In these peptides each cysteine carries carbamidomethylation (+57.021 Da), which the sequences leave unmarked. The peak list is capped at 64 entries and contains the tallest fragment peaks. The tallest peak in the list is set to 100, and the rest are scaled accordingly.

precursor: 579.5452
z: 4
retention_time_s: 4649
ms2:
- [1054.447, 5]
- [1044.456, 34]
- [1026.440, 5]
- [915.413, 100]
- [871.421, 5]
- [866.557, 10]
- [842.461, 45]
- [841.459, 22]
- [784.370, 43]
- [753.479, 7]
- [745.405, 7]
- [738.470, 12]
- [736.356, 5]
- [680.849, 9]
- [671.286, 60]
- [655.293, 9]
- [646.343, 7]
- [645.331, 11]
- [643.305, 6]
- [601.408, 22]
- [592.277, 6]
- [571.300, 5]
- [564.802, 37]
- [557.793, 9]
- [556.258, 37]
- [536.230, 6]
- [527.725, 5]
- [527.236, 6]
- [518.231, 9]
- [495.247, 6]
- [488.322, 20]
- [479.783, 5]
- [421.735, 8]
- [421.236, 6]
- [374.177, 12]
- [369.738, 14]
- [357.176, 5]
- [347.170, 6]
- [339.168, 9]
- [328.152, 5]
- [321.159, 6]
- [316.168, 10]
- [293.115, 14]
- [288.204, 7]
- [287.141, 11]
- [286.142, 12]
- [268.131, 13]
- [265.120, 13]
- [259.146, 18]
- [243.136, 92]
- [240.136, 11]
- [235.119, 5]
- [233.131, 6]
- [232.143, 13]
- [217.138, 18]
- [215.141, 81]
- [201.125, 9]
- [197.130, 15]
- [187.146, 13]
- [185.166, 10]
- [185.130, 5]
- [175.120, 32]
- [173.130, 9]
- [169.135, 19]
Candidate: YPVEEHTVATDDGYHLTVLR - 90%
Calculated mass: 2314.1230 Da
Protein's organism: Bombyx mori
Precursor neutral mass: 2314.152 Da
Assignments: y1 at 175.120 | a2 at 233.131 | y2 at 288.204 | y6++ at 369.738 | y8++ at 479.783 | y4 at 488.322 | y5 at 601.408 | y11++ at 645.331 | y12++ at 680.849 | y6 at 738.470

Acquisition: Derived from Bombyx mori. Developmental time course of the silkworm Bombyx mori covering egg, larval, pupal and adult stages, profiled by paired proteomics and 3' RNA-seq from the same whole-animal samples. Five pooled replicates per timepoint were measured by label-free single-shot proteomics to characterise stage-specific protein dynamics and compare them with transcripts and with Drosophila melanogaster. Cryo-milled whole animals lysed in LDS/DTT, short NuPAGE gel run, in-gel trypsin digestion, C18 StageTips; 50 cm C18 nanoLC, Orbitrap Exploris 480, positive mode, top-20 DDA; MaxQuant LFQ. Sample conditions: material: whole animal; time: egg, freshly laid (white); stage: egg. Proteins were cut into peptides with trypsin. The instrument in this experiment was Orbitrap Exploris 480; ions were fragmented by HCD.